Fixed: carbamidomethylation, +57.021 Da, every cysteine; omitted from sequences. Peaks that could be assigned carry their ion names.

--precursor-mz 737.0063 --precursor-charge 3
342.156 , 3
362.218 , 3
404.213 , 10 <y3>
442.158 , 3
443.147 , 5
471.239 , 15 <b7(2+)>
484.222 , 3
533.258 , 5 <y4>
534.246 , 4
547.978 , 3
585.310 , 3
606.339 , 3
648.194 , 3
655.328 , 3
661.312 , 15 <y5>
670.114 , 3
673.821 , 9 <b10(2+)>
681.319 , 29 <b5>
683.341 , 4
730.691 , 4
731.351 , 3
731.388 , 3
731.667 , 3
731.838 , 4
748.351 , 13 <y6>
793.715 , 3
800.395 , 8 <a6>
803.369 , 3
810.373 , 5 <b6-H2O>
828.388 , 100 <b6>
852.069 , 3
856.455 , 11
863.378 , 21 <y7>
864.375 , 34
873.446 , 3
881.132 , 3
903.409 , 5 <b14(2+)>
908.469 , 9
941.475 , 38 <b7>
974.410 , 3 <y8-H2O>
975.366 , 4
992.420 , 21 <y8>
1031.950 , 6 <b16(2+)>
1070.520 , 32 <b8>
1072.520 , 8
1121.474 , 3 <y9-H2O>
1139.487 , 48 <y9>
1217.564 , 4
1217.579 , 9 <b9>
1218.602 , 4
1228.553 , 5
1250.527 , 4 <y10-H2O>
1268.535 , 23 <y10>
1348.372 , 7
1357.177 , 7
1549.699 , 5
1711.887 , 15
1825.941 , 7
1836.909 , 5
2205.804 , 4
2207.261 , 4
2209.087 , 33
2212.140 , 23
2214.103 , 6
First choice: HAEEK[hydroxyisobutyryl]FIEFEDSQEQEK, 0.90
Modified residues: hydroxyisobutyrylation on K5
Formula: C96H141N23O37
Mass error: +5.1 ppm
Explained intensity: 61%
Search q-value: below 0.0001
Protein match: C-Jun-amino-terminal kinase-interacting protein 4 (Spag9, Q58A65)
Organism: Mus musculus
Residues whose order the peaks leave open: H1-K5, Q15-E16

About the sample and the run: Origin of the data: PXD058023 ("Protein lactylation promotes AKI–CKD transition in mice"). Organism: Mus musculus. Recorded for this sample: material: kidney. The protease here was trypsin. Acquisition instrument: timsTOF Pro. Processing: isotope clusters collapsed and converted to charge 1; other peaks left as measured.